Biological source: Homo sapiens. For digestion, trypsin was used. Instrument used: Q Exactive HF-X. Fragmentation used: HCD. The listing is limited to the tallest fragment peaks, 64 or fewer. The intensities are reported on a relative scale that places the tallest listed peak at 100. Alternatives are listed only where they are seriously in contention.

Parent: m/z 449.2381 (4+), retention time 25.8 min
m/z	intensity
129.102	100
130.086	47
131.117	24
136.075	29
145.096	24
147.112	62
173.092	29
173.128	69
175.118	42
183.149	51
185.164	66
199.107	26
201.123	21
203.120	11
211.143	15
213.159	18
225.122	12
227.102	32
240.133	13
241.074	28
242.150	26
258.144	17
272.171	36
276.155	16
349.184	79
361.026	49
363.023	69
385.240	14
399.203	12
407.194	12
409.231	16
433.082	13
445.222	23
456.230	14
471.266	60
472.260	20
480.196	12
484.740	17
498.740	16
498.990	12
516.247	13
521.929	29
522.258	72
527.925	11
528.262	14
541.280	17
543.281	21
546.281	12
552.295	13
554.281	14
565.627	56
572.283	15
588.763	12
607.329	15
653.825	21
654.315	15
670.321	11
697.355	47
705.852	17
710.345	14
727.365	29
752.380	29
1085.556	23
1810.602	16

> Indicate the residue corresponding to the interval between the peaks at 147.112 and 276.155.
That is a gap of 129.043, so it matches glutamate (E) (residue mass 129.043).

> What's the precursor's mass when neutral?
1792.923 Da; that is (m/z − 1.00728) times 4.

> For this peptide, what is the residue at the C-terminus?
Lysine, symbol K.

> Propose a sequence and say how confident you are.
* VLQCHKPVHAEYLEK [0.99]

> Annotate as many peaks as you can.
129.10	y(1)-H2O
185.16	a(2)
147.11	y(1)
565.63	y(14)(3+)
130.09	y(1)-NH3
752.38	y(6)
727.37	y(12)(2+)
136.08	imm Y
1085.56	y(9)
445.22	y(7)(2+)
543.28	y(9)(2+)
213.16	b(2)
258.14	y(2)-H2O
276.16	y(2)
607.33	y(10)(2+)
528.26	y(13)(3+) M+1
552.30	y(4)
527.93	y(13)(3+)